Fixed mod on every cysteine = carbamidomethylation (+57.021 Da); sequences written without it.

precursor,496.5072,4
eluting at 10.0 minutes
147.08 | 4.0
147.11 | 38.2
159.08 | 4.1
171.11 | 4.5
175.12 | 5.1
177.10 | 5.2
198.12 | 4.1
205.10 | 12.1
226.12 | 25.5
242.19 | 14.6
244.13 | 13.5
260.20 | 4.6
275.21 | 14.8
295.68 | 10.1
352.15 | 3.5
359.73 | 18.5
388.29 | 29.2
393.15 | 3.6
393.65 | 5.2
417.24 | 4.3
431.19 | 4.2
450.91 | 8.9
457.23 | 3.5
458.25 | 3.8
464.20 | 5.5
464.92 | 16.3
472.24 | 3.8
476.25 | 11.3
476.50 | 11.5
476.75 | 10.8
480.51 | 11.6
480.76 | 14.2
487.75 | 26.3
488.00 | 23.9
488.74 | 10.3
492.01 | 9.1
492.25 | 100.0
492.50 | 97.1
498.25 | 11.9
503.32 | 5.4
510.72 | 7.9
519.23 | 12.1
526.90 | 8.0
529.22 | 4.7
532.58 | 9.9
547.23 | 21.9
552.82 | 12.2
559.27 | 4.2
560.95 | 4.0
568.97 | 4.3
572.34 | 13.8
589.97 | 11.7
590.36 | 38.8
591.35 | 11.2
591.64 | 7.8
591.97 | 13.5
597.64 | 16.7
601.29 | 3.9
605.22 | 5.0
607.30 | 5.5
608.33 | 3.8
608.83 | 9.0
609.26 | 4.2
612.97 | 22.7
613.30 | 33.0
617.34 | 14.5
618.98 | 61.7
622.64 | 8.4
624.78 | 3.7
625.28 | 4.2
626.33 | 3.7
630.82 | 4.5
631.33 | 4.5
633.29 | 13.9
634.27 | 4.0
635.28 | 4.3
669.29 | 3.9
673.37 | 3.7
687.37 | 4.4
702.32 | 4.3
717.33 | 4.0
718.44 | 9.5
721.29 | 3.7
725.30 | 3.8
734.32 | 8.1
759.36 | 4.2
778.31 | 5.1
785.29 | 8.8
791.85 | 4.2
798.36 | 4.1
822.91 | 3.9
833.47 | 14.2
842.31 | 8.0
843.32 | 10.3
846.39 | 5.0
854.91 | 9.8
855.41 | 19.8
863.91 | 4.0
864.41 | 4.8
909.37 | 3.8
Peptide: KSSGM(+15.99)DKESALDKSDLKK
Match probability: 99%
Competing matches: -
Modified residues: oxidation on M5
Formula: C81H143N23O32S
Calculated mass: 1981.9990 Da
Source protein: Zinc finger protein 148 (ZNF148, Q9UQR1)
Taxon: Homo sapiens
Neutral mass: 1982.000 Da
Stretches of unproven order: G4-K7, S9-A10
Ions assigned:
ion	m/z
y1	147.11
y2	275.21
y3	388.29
y4	503.32
y5²⁺	295.68
y6	718.44
y6²⁺	359.73
y7	833.47
y7²⁺	417.24
y10²⁺	552.82
y11²⁺	617.34
y15³⁺	560.95
y16³⁺	589.97
y17³⁺	618.98
b10²⁺	519.23
b12²⁺	633.29
b15²⁺	798.36
b15³⁺	532.58
b16²⁺	854.91
b17³⁺	612.97
y5-H2O	572.34
y11-H2O²⁺	608.33
b2-H2O	198.12
b6-NH3	605.22
b8-H2O²⁺	431.19
b10-NH3²⁺	510.72
b12-NH3²⁺	624.78
b16-NH3²⁺	846.39
prec-CH4SO⁴⁺	480.51
prec-H2O⁴⁺	492.01
prec-NH3⁴⁺	492.25
internal SA	159.08
internal LK	242.19
internal DK	244.13
prec-CH4SO⁴⁺ isotope	480.76
prec-NH3⁴⁺ isotope	492.50
b17³⁺ isotope	613.30
b12-NH3²⁺ isotope	625.28
b16²⁺ isotope	855.41

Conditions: The analysed material came from Homo sapiens. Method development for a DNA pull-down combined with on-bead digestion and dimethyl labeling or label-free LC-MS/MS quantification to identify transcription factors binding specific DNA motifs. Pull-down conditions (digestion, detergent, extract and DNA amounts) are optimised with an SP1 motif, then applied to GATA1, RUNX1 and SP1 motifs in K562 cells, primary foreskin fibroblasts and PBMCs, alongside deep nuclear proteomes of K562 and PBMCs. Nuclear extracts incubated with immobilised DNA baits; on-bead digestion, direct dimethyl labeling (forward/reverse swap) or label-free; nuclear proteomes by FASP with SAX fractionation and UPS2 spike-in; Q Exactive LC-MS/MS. Enzyme: trypsin. Fragmentation mode: HCD.